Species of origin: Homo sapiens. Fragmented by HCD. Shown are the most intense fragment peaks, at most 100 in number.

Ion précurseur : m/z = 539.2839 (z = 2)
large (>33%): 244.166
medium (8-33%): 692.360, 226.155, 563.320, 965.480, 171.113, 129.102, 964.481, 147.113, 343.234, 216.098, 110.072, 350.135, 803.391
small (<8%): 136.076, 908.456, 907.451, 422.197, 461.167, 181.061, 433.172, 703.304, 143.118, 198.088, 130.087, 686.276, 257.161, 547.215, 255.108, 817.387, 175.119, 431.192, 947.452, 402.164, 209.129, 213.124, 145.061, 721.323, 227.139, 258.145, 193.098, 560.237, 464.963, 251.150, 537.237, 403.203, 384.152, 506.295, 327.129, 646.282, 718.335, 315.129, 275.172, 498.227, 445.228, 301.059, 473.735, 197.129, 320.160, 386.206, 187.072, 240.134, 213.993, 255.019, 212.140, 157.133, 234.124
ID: LGSQEGYVPK
Probability: 0.99
Could also be: nothing close
Modifications: none
Formula: C48H76N12O16
Precursor error: +2.8 ppm
Bond coverage: 9 of 9
Organism: Homo sapiens
Observed mass: 1076.553 Da
Assigned peaks: 147.113 [y1], 244.166 [y2], 343.234 [y3], 506.295 [y4], 563.320 [y5], 692.360 [y6], 907.451 [y8], 964.481 [y9], 171.113 [b2], 258.145 [b3], 386.206 [b4], 129.102 [y1-H2O], 130.087 [y1-NH3], 226.155 [y2-H2O], 227.139 [y2-NH3], 803.391 [y7-NH3], 445.228 [y8-H2O++], 947.452 [y9-NH3], 473.735 [y9-H2O++], 240.134 [b3-H2O], 498.227 [b5-NH3], 143.118 [a2], 145.061 [int GS], 187.072 [int EG], 197.129 [int VP], 198.088 [int SQ-H2O], 216.098 [int SQ], 315.129 [int QEG], 320.160 [int GYV], 350.135 [int EGY], 402.164 [int GSQE], 136.076 [imm Y], 908.456 [y8 iso1], 965.480 [y9 iso1]